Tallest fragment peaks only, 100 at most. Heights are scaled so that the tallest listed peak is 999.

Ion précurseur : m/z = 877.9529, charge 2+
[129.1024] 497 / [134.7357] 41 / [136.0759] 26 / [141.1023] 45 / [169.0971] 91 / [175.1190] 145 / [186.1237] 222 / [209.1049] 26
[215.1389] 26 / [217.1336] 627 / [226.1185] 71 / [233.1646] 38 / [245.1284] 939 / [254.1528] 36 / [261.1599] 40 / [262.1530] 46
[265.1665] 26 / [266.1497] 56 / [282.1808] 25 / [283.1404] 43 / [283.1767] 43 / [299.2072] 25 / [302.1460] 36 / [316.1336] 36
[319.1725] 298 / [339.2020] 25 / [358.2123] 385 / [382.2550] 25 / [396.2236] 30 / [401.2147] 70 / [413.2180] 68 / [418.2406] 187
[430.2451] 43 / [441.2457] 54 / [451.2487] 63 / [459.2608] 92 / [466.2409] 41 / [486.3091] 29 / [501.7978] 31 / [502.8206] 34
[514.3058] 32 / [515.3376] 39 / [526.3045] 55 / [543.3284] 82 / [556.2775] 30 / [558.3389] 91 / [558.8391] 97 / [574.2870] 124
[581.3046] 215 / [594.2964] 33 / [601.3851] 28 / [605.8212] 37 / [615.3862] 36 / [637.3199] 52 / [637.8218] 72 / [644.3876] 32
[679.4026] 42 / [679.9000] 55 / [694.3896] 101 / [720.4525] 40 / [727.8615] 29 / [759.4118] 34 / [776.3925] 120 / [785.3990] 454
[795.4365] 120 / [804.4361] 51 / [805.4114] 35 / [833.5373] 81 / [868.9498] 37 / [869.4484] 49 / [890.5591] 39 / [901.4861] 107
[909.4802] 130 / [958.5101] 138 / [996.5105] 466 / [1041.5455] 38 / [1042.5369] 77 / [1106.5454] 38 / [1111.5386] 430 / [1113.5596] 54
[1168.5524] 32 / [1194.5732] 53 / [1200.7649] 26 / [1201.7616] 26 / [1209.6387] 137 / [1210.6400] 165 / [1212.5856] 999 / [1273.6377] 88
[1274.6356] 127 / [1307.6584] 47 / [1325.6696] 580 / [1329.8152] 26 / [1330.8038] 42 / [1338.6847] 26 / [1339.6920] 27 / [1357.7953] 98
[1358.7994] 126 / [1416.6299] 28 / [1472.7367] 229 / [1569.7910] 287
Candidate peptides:
#1 GKPFLTDSNTLYVGSR (probable)
Elemental formula: C78H123N21O25; Calculated mass: 1753.8999 Da; Share of listed intensity explained: 70%; Bonds covered: 14 of 15; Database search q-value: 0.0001; Neutral mass: 1753.891 Da; Residues whose order the peaks leave open: G1-K2
Peak identities:
136.0759: Imm-Y
169.0971: b(2)-NH3
175.1190: y(1)
186.1237: b(2)
215.1389: internal-LT
217.1336: internal-PF-CO
233.1646: internal-FL-CO
245.1284: internal-PF
261.1599: internal-FL
262.1530: y(2)
265.1665: b(3)-H2O
266.1497: b(3)-NH3
283.1767: b(3)
302.1460: y(3)-NH3
319.1725: y(3)
358.2123: internal-PFL
401.2147: y(4)-NH3
413.2180: b(4)-NH3
418.2406: y(4)
430.2451: b(4)
459.2608: internal-PFLT
486.3091: internal-KPFL
515.3376: a(5)
526.3045: b(5)-NH3
543.3284: b(5)
556.2775: y(10) 2+
574.2870: internal-PFLTD
581.3046: y(5)
694.3896: y(6)
727.8615: y(13)-H2O 2+
776.3925: y(14)-H2O 2+
785.3990: y(14) 2+
795.4365: y(7)
868.9498: precursor-H2O 2+
869.4484: precursor-NH3 2+
909.4802: y(8)
996.5105: y(9)
1111.5386: y(10)
1194.5732: y(11)-H2O
1212.5856: y(11)
1307.6584: y(12)-H2O
1325.6696: y(12)
1472.7367: y(13)
1569.7910: y(14)

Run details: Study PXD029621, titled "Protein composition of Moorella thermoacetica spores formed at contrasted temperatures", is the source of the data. The sample originates from Moorella thermoacetica ATCC 39073. The sample: strain: ATCC 39073; material: spores; treatment: sporulation at 55 °C; medium: meat liver agar; extract: total spore protein extract. Proteins were digested with trypsin. Fragmentation: HCD; instrument: Exactive Plus.